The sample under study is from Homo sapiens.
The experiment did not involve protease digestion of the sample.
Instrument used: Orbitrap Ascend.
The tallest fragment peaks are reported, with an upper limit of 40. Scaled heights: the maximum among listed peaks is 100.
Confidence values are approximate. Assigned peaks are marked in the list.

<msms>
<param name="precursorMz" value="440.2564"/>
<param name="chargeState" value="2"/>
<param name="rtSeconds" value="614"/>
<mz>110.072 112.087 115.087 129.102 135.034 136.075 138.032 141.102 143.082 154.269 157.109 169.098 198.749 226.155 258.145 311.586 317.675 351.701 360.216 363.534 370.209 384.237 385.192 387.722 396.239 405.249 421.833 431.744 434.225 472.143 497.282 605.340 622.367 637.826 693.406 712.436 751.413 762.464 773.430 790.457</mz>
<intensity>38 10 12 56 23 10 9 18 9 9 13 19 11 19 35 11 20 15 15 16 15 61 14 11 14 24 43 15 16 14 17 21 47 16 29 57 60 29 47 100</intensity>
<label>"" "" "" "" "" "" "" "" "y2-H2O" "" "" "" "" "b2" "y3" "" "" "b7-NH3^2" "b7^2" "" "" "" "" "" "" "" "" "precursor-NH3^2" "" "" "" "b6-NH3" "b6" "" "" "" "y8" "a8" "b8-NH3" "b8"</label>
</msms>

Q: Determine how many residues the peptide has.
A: 9 amino acid residues.

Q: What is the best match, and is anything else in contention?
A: KPKGPNPAA, 99%

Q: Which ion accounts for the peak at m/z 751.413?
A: Peak at m/z 751.413, assigned y8: the last 8 residues (PKGPNPAA), charge 1+.

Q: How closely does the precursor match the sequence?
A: theoretical_mz=440.2560; error=+1.0 ppm.